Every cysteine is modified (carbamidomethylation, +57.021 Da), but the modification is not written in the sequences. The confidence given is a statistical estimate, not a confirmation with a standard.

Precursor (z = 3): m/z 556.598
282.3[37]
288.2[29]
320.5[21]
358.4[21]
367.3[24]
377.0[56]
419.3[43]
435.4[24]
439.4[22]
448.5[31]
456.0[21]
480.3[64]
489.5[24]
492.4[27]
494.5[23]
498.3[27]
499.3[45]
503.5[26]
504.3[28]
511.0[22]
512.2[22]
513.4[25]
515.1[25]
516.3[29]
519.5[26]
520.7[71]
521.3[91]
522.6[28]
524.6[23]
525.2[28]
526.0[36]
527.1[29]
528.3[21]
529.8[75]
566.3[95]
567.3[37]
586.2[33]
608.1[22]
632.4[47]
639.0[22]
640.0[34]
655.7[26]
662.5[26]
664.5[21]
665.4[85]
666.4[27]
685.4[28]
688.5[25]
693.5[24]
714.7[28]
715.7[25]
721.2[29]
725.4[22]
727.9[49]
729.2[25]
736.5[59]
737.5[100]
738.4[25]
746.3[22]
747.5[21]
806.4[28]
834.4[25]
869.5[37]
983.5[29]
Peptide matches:
- GHYNNVSCAVFHPR(+10) [99%]
Modifications: a heavy SILAC label on R14
Explained intensity: 27%
Bond coverage: 8 of 13
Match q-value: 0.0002
From protein: Coatomer subunit alpha (COPA, P53621)
Location: 247-260
Organism: Homo sapiens
Order taken from the database: G1-H2, Y3-N5, S7-C8, P13-R14
Marked peaks:
282.3[37] = y(2)
288.2[29] = ?
320.5[21] = ?
358.4[21] = ?
367.3[24] = ?
377.0[56] = ?
419.3[43] = y(3)
435.4[24] = ?
439.4[22] = ?
448.5[31] = ?
456.0[21] = ?
480.3[64] = ?
489.5[24] = ?
492.4[27] = y(8)++
494.5[23] = ?
498.3[27] = ?
499.3[45] = ?
503.5[26] = ?
504.3[28] = ?
511.0[22] = ?
512.2[22] = ?
513.4[25] = ?
515.1[25] = ?
516.3[29] = ?
519.5[26] = ?
520.7[71] = ?
521.3[91] = ?
522.6[28] = ?
524.6[23] = ?
525.2[28] = ?
526.0[36] = ?
527.1[29] = ?
528.3[21] = ?
529.8[75] = ?
566.3[95] = y(4)
567.3[37] = y(4) 13C
586.2[33] = b(5)
608.1[22] = ?
632.4[47] = ?
639.0[22] = ?
640.0[34] = ?
655.7[26] = ?
662.5[26] = ?
664.5[21] = ?
665.4[85] = y(5)
666.4[27] = y(5) 13C
685.4[28] = b(6)
688.5[25] = ?
693.5[24] = ?
714.7[28] = ?
715.7[25] = ?
721.2[29] = ?
725.4[22] = ?
727.9[49] = ?
729.2[25] = ?
736.5[59] = y(6)
737.5[100] = y(12)++
738.4[25] = ?
746.3[22] = ?
747.5[21] = ?
806.4[28] = ?
834.4[25] = ?
869.5[37] = ?
983.5[29] = y(8)

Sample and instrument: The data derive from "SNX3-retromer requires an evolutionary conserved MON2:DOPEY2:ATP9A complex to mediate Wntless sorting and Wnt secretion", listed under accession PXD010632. The analysed material came from Homo sapiens. Conditions of this sample: strain: RPE-1; material: cell lysate; extract: GFP nanotrap immunoprecipitation; silac channels: GFP (light), GFP-SNX3 (medium), GFP-SNX12 (heavy). Protease for the digest: trypsin. Acquisition: CID on LTQ Orbitrap Velos. Low-resolution MS/MS; allow 0.5 m/z on fragment masses.